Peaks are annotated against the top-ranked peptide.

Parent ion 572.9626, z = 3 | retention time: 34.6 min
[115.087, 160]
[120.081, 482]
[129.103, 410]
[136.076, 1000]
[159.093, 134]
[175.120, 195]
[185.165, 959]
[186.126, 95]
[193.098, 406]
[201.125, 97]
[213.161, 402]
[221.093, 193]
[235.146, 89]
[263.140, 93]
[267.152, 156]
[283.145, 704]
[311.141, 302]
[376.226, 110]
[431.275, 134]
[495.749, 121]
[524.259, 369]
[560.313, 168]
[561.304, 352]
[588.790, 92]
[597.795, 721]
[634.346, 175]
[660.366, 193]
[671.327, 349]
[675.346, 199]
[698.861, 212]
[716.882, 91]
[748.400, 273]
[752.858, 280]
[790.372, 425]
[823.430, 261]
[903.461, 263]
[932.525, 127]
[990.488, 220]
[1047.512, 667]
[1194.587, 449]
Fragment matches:
175.120 → y1
431.275 → y4
560.313 → y5
675.346 → y6
790.372 → y7
903.461 → y8
990.488 → y9
495.749 → y9++
1047.512 → y10
524.259 → y10++
1194.587 → y11
597.795 → y11++
671.327 → y12++
752.858 → y13++
213.161 → b2
376.226 → b3
588.790 → y11-H2O++
185.165 → a2
186.126 → int. GK
201.125 → int. SL
235.146 → int. VY-CO
263.140 → int. VY
283.145 → int. YF-CO
311.141 → int. YF
120.081 → immonium F
136.076 → immonium Y
Suggested sequence: LVYFFGSLDDEAGKR, probability 0.99
Modifications: none
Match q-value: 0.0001
Measured neutral mass: 1715.866 Da
Order taken from the database: L1-V2, A12-K14

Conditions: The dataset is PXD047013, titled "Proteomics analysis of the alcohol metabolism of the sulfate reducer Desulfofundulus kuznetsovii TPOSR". Organism(s): Desulfofundulus sp. TPOSR. Sample conditions: strain: TPOSR (DSM 110707); genome: GCF_011393055.1; material: cells; treatment: lactate (20 mM) as electron donor; time: mid-exponential phase. Enzymatic digestion was performed using trypsin. Instrument and fragmentation method: Orbitrap Exploris 480, HCD.